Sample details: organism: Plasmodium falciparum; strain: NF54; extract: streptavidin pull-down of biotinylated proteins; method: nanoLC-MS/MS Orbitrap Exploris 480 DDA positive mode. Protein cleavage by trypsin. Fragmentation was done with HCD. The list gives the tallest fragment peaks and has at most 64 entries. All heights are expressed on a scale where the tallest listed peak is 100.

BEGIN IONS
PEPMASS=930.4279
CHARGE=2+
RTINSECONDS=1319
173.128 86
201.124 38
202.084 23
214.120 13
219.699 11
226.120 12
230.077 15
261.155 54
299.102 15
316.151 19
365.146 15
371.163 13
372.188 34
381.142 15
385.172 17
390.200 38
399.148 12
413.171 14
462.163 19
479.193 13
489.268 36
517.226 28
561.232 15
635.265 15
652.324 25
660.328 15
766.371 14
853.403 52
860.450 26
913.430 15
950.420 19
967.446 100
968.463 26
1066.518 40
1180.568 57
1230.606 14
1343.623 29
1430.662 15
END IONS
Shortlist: {"SLDNSYNVNSNYVENK": 0.99}
Molecular formula: C78H118N22O31; Calculated monoisotopic mass: 1858.8333 Da; Mass error: +4.3 ppm; Intensity explained: 76%; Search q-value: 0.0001; Neutral mass: 1858.841 Da; Order taken from the database: S1-L2, N15-K16
Fragment assignments: {"173.128": "a2", "201.124": "b2", "202.084": "int NS", "214.120": "int NV", "230.077": "int DN", "261.155": "y2", "316.151": "b3", "365.146": "int NSY", "372.188": "y3-H2O", "390.200": "y3", "413.171": "b4-NH3", "479.193": "int NSYN", "489.268": "y4", "517.226": "b5", "652.324": "y5", "766.371": "y6", "853.403": "y7", "950.420": "y8-NH3", "967.446": "y8", "1066.518": "y9", "1180.568": "y10", "1343.623": "y11", "1430.662": "y12"}